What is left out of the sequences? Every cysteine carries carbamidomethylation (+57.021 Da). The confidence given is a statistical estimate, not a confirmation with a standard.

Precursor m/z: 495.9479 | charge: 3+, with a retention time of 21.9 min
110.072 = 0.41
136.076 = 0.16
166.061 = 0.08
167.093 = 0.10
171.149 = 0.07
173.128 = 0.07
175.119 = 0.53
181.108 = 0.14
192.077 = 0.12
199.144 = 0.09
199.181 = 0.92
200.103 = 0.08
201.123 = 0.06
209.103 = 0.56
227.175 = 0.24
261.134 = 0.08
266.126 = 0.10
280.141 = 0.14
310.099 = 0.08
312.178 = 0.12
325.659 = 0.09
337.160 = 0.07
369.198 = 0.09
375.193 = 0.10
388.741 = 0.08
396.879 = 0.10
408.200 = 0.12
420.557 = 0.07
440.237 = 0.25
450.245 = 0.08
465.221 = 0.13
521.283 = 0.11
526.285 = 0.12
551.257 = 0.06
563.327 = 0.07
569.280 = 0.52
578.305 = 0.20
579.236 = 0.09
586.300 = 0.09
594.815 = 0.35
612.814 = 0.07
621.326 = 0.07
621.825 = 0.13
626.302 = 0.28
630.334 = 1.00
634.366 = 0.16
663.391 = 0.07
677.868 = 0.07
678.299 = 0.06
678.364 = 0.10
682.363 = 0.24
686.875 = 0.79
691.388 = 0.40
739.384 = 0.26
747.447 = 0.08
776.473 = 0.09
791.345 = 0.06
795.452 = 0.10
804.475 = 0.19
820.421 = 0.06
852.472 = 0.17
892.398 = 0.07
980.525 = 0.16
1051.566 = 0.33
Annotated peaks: none made
Sequence: no reliable match

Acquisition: Species of origin: Homo sapiens. Protease used: trypsin. Spectra from Q Exactive, fragmentation method HCD.